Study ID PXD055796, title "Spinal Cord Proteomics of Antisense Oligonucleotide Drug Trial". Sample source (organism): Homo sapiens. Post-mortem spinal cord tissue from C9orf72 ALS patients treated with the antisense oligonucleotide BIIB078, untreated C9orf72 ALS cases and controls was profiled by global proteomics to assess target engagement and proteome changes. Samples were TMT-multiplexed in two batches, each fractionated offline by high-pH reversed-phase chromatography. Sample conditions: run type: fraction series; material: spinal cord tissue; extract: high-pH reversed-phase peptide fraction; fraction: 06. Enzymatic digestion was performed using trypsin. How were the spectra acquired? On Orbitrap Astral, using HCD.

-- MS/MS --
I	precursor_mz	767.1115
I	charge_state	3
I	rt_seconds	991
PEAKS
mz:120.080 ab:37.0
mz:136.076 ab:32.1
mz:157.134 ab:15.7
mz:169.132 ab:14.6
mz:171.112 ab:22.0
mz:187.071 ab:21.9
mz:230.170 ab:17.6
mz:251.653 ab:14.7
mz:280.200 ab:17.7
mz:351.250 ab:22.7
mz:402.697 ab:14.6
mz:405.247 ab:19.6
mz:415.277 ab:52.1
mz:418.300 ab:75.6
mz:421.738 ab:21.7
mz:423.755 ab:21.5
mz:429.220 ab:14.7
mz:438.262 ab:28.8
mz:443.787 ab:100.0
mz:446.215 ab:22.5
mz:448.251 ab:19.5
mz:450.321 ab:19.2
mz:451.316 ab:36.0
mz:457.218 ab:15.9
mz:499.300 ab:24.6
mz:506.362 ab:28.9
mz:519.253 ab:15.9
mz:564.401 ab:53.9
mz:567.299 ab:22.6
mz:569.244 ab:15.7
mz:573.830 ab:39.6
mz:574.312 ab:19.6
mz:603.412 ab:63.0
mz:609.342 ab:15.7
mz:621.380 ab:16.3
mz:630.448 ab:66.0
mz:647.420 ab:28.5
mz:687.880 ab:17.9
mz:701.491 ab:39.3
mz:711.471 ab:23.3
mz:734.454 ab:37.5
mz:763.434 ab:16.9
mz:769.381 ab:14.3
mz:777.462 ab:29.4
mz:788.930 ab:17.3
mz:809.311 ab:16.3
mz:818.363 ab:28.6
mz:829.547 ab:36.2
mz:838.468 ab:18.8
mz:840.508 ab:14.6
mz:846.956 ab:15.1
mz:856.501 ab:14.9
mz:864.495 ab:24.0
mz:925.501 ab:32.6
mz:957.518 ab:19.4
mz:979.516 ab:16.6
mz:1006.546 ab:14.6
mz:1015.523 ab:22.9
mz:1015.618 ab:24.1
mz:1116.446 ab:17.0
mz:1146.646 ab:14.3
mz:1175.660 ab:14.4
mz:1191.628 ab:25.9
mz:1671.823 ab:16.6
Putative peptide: [TMTpro]-LLVAQGEMALEEFLK[TMTpro]
Chance of being right: 99%
Modifications: a TMTpro tag on the N-terminus and a TMTpro tag on K15; Monoisotopic mass: 2298.3154 Da; Precursor mass error: -1.2 ppm; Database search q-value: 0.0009; Precursor neutral mass: 2298.313 Da; Termini: one end was not made by the enzyme
Interpreted peaks:
m/z 451.316: y1
m/z 564.401: y2
m/z 711.471: y3
m/z 840.508: y4
m/z 418.300: b1
m/z 630.448: b3
m/z 701.491: b4
m/z 829.547: b5
m/z 1015.618: b7
m/z 1146.646: b8
m/z 120.080: imm F